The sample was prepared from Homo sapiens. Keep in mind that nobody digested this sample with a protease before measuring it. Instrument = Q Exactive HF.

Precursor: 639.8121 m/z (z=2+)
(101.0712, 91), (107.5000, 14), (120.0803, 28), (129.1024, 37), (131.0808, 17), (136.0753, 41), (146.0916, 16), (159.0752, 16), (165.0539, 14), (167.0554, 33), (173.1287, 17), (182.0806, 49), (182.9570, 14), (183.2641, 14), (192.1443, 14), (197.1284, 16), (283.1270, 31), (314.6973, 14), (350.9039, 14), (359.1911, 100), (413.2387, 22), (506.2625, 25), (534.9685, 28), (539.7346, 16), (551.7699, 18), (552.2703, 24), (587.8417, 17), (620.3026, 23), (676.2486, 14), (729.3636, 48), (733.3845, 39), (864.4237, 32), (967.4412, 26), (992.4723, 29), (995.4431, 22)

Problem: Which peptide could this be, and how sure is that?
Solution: {"ASQQMLNFPDK": "high"}

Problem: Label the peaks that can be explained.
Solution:
| m/z | ion |
|---|---|
| 359.1911 | y3 |
| 101.0712 | imm. Q |
| 733.3845 | y6 |
| 129.1024 | y1-H2O |
| 864.4237 | y7 |
| 992.4723 | y8 |
| 120.0803 | imm. F |
| 506.2625 | y4 |
| 552.2703 | y9-NH3(2+) |
| 620.3026 | y5 |
| 551.7699 | y9-H2O(2+) |
| 131.0808 | a2 |
| 159.0752 | b2 |